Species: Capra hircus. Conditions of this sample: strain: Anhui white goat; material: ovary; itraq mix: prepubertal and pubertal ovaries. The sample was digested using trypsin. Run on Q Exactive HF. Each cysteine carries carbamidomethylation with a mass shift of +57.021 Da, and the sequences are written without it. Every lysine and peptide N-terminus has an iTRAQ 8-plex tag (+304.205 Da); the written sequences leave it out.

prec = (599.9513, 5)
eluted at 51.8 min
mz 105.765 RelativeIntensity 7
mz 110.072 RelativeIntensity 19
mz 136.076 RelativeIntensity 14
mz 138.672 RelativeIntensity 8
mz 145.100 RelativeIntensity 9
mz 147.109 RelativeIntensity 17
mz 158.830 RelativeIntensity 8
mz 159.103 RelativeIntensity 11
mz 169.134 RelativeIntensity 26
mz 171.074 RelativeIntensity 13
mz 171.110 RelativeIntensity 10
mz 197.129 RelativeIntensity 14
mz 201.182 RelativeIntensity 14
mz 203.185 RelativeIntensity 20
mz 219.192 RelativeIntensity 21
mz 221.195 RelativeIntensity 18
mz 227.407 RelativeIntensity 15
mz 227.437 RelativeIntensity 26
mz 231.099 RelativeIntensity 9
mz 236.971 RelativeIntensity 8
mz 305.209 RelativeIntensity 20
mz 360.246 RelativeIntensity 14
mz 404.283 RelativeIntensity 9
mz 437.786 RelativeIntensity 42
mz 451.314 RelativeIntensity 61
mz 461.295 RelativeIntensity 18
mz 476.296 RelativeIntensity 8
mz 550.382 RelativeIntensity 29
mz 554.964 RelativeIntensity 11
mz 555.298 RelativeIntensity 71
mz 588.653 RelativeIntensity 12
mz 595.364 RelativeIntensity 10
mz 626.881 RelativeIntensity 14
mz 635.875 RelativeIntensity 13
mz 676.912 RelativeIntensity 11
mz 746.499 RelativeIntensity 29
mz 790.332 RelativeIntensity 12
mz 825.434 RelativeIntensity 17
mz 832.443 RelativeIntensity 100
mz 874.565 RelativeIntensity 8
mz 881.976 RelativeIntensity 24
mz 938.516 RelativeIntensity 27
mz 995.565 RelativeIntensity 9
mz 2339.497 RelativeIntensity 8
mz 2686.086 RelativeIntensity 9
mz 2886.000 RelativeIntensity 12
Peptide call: HKPAFTEEDVLNIFPVVK
Match probability: 99%
Modified residues: only the fixed ones | Chemical formula: C119[13C]21H223N32[15N]3O36 | Error: -3.6 ppm | Explained intensity: 50% | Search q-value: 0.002 | Neutral mass: 2994.720 Da
Ion assignments:
mz 105.765 RelativeIntensity 7 id none
mz 110.072 RelativeIntensity 19 id Imm-H
mz 136.076 RelativeIntensity 14 id none
mz 138.672 RelativeIntensity 8 id none
mz 145.100 RelativeIntensity 9 id none
mz 147.109 RelativeIntensity 17 id none
mz 158.830 RelativeIntensity 8 id none
mz 159.103 RelativeIntensity 11 id none
mz 169.134 RelativeIntensity 26 id none
mz 171.074 RelativeIntensity 13 id none
mz 171.110 RelativeIntensity 10 id none
mz 197.129 RelativeIntensity 14 id none
mz 201.182 RelativeIntensity 14 id none
mz 203.185 RelativeIntensity 20 id none
mz 219.192 RelativeIntensity 21 id none
mz 221.195 RelativeIntensity 18 id none
mz 227.407 RelativeIntensity 15 id none
mz 227.437 RelativeIntensity 26 id none
mz 231.099 RelativeIntensity 9 id none
mz 236.971 RelativeIntensity 8 id none
mz 305.209 RelativeIntensity 20 id cleaved tag
mz 360.246 RelativeIntensity 14 id none
mz 404.283 RelativeIntensity 9 id none
mz 437.786 RelativeIntensity 42 id b2^2
mz 451.314 RelativeIntensity 61 id y1
mz 461.295 RelativeIntensity 18 id none
mz 476.296 RelativeIntensity 8 id none
mz 550.382 RelativeIntensity 29 id y2
mz 554.964 RelativeIntensity 11 id none
mz 555.298 RelativeIntensity 71 id b9^3
mz 588.653 RelativeIntensity 12 id none
mz 595.364 RelativeIntensity 10 id b5^2
mz 626.881 RelativeIntensity 14 id none
mz 635.875 RelativeIntensity 13 id none
mz 676.912 RelativeIntensity 11 id none
mz 746.499 RelativeIntensity 29 id y4
mz 790.332 RelativeIntensity 12 id none
mz 825.434 RelativeIntensity 17 id none
mz 832.443 RelativeIntensity 100 id b9^2
mz 874.565 RelativeIntensity 8 id b2
mz 881.976 RelativeIntensity 24 id b10^2
mz 938.516 RelativeIntensity 27 id b11^2
mz 995.565 RelativeIntensity 9 id none
mz 2339.497 RelativeIntensity 8 id none
mz 2686.086 RelativeIntensity 9 id none
mz 2886.000 RelativeIntensity 12 id none